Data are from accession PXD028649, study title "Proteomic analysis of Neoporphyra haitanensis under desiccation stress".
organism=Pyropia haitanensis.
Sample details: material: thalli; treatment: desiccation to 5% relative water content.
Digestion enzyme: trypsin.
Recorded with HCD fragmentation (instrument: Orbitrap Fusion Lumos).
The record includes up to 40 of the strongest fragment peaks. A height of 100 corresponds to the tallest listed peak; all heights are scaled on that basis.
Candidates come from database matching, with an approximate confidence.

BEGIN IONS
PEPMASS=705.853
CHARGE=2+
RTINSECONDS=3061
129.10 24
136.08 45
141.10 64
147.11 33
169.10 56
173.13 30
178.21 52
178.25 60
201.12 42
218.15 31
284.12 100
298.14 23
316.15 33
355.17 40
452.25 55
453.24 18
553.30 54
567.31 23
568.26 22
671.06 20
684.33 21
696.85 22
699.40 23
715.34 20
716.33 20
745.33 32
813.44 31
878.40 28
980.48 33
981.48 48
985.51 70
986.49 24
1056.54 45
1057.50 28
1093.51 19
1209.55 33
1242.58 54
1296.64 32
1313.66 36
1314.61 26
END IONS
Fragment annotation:
mz,ion
129.10,y1-H2O
141.10,a2
147.11,y1
169.10,b2
201.12,y2-NH3
218.15,y2
284.12,b3
355.17,b4
452.25,y4
553.30,y5
696.85,p-H2O++
813.44,y7
985.51,y9
1056.54,y10
1242.58,y12
1296.64,y13-NH3
1313.66,y13
First choice: PADAAGDFITSFAK
Confidence in the match: almost certain, 99%
Mods: none; Molecular formula: C64H95N15O21; Cleavages seen: 10 of 13; From protein: Uncharacterized protein (I4F81_004837, A0ACC3BXF4); Protein positions: 432-445; Observed mass: 1409.691 Da; Specificity: one end was not made by the enzyme